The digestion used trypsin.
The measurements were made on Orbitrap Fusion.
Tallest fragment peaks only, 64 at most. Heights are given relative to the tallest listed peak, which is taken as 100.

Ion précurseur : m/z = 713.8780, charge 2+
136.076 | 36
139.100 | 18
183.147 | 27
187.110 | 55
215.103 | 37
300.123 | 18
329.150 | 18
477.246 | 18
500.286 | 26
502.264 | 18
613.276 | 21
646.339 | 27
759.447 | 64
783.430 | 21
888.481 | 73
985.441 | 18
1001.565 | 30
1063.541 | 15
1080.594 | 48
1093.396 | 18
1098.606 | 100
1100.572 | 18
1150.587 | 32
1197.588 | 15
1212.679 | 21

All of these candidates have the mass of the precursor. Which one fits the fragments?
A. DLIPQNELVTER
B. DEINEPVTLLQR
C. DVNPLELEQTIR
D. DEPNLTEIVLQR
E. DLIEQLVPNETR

C = DVNPLELEQTIR.

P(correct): 99%
Fragment ions: [(1098.606, "y9"), (888.481, "y7"), (759.447, "y6"), (187.110, "a2"), (1080.594, "y9-18"), (215.103, "b2"), (1001.565, "y8"), (646.339, "y5"), (500.286, "y4-17"), (1212.679, "y10"), (329.150, "b3")]